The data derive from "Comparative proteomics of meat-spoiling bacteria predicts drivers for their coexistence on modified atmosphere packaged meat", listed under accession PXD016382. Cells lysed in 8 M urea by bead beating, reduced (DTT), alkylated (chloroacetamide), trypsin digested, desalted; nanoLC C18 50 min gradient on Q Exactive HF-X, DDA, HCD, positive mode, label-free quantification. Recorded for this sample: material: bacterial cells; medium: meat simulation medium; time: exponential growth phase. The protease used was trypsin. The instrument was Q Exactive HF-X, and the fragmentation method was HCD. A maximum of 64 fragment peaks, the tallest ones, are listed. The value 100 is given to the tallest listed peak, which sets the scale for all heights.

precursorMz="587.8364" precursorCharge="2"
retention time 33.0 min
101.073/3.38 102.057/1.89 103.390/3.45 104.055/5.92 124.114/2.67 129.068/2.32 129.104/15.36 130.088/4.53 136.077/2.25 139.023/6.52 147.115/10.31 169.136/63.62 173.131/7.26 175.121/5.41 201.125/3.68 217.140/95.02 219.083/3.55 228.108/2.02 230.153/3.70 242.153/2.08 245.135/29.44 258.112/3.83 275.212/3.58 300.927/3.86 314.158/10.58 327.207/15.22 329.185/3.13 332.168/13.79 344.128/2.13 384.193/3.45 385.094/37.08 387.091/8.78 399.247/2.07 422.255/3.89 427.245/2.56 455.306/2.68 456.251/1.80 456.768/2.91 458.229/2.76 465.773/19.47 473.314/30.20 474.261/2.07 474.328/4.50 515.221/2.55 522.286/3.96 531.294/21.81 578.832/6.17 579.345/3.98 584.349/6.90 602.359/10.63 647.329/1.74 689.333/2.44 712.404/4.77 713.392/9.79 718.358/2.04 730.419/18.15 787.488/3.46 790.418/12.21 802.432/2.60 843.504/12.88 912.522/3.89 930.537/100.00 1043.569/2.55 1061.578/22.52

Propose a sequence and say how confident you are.
* IMSLQEPTKK (very high, 99%)

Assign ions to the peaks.
101.073: immonium Q, 102.057: immonium E, 104.055: immonium M, 129.104: y1-H2O, 130.088: y1-NH3, 147.115: y1, 173.131: int SL-CO, 201.125: int SL, 217.140: a2, 219.083: int MS, 230.153: int TK, 242.153: int LQ, 245.135: b2, 258.112: int QE, 275.212: y2, 314.158: b3-H2O, 327.207: int PTK, 329.185: int SLQ, 332.168: b3, 422.255: y7++, 427.245: b4-H2O, 455.306: y4-H2O, 456.251: int EPTK, 456.768: y8-H2O++, 458.229: int SLQE, 465.773: y8++, 473.314: y4, 522.286: y9-H2O++, 531.294: y9++, 578.832: p-H2O++, 584.349: y5-H2O, 602.359: y5, 712.404: y6-H2O, 713.392: y6-NH3, 730.419: y6, 843.504: y7, 912.522: y8-H2O, 930.537: y8, 1043.569: y9-H2O, 1061.578: y9

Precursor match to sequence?
The mass error is +13.2 ppm, as the calculated m/z is 587.8286.

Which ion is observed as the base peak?
Ion y8 is the peak at m/z 930.537: the last 8 residues (SLQEPTKK), charge 1+.